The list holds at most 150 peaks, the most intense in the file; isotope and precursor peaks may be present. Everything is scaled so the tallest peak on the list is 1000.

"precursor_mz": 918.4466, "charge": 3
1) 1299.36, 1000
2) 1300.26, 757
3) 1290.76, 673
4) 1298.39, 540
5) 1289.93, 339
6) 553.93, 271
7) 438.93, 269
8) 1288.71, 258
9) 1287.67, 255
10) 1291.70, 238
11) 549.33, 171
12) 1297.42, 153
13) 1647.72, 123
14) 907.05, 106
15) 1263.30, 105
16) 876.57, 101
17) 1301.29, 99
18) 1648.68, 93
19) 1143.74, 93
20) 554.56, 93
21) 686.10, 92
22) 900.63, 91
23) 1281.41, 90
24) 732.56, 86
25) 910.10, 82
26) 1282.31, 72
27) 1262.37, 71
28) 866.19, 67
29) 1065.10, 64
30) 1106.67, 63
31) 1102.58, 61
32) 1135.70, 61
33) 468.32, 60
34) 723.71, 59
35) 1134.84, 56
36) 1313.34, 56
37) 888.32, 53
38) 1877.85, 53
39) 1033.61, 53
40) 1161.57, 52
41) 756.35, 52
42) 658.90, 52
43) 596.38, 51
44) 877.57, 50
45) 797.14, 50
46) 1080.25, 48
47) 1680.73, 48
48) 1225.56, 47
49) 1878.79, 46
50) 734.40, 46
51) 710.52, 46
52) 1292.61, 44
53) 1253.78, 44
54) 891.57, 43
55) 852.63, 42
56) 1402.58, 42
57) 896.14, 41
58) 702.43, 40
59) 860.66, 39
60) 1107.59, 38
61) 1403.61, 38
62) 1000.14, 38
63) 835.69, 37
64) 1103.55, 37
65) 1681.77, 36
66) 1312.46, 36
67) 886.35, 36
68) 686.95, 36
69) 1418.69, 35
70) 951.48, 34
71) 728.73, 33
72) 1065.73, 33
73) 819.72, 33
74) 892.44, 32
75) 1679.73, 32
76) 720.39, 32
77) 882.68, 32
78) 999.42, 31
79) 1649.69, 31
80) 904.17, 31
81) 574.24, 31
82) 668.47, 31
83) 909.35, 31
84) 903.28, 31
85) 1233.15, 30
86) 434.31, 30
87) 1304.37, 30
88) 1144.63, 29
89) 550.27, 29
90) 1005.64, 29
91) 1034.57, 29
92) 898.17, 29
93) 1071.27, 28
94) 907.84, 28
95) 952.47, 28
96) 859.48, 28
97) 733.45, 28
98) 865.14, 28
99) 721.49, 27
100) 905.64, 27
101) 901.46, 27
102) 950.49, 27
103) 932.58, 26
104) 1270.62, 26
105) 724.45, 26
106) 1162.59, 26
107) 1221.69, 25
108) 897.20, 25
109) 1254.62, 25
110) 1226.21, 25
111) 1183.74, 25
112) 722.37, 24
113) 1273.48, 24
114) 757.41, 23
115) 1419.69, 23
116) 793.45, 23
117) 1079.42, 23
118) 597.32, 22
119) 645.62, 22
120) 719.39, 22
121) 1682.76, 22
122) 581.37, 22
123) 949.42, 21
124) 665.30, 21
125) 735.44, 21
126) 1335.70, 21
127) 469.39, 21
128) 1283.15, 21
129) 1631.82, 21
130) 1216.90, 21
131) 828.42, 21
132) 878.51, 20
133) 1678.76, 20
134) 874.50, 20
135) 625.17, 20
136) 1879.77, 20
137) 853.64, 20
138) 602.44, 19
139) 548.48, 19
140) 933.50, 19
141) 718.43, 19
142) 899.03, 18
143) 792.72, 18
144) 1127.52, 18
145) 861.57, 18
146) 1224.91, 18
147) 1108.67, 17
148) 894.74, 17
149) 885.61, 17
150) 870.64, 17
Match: (+304.21)-YQC(+57.02)YNQEQNDTEGPK(+304.21)DR
Confidence: 0.99
Elemental formula: C103[13C]14H179N29[15N]4O41S
Theoretical neutral mass: 2752.3008 Da
Intensity explained: 22%
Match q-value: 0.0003
Organism: Homo sapiens
Matched peaks: 876.57 -> y5 | 438.93 -> y5++ | 1005.64 -> y6 | 1106.67 -> y7 | 553.93 -> y7++ | 1221.69 -> y8 | 1335.70 -> y9 | 732.56 -> y10++ | 1143.74 -> y16++ | 468.32 -> b1 | 596.38 -> b2 | 756.35 -> b3 | 1033.61 -> b5 | 1161.57 -> b6 | 1418.69 -> b8 | 1647.72 -> b10 | 1877.85 -> b12 | 1289.93 -> b16++ | 1281.41 -> b16-H2O++ | 469.39 -> b1 iso1 | 597.32 -> b2 iso1 | 757.41 -> b3 iso1 | 877.57 -> y5 iso1 | 1034.57 -> b5 iso1 | 1107.59 -> y7 iso1 | 1162.59 -> b6 iso1 | 1419.69 -> b8 iso1 | 1648.68 -> b10 iso1 | 1878.79 -> b12 iso1

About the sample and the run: Sample origin: Homo sapiens. Recorded for this sample: strain: HEK293A; material: cells; extract: streptavidin pulldown of biotinylated proteins; multiplexed conditions: Galphaq(Q209L)-TurboID, Galphaq(wild type)-TurboID, TurboID-CaaX control. Proteins were proteolysed with trypsin. Instrument and fragmentation method: Orbitrap Fusion, CID. Expect fragment mass errors of up to 0.5 m/z.